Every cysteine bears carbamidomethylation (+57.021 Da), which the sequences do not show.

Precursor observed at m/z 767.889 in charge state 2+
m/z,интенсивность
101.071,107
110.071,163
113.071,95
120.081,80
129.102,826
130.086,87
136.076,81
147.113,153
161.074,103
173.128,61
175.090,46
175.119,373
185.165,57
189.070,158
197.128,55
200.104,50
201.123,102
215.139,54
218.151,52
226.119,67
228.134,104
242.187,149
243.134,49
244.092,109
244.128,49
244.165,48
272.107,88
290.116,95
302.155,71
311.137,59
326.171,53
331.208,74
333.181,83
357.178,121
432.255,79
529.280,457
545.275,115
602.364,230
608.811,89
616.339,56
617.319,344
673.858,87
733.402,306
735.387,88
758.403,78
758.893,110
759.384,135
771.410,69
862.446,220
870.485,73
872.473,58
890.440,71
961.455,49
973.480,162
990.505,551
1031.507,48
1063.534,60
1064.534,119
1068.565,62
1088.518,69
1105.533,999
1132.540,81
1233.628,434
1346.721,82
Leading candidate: GMIKDQEMGLTGVR
ID confidence: secure
Alternative assignments: none
Bond coverage: 10 of 13
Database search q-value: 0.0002
Source protein: Elongation factor G 2 (fusA2, Q9KPM5)
Taxon: Vibrio cholerae
Fragment assignments: 1105.533 y10; 990.505 y9; 1233.628 y11; 175.119 y1; 617.319 y11++; 733.402 y7; 602.364 y6; 862.446 y8; 973.480 y9-NH3; 189.070 b2; 242.187 internal IK; 759.384 precursor-NH3++; 545.275 b5; 758.893 precursor-H2O++; 244.092 internal DQ; 101.071 Q immonium; 161.074 a2; 608.811 y11-NH3++; 673.858 y12++; 1346.721 y12; 432.255 y4; 331.208 y3; 302.155 b3; 1088.518 y10-NH3; 197.128 internal LT-H2O; 215.139 internal LT; 244.128 internal KD

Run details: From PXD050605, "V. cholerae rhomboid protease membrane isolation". Taxon: Vibrio cholerae O1 biovar El Tor str. N16961. Membrane fractions of Vibrio cholerae wild type, a glpG deletion mutant and an rssP insertion mutant were compared by label-free proteomics. The aim was to find proteins that need the rhomboid proteases GlpG or RssP for membrane localization. Experimental condition: strain: N16961; material: membrane fraction; fraction: gel band 10. Digestion enzyme: trypsin. MS instrument: Orbitrap Fusion Lumos.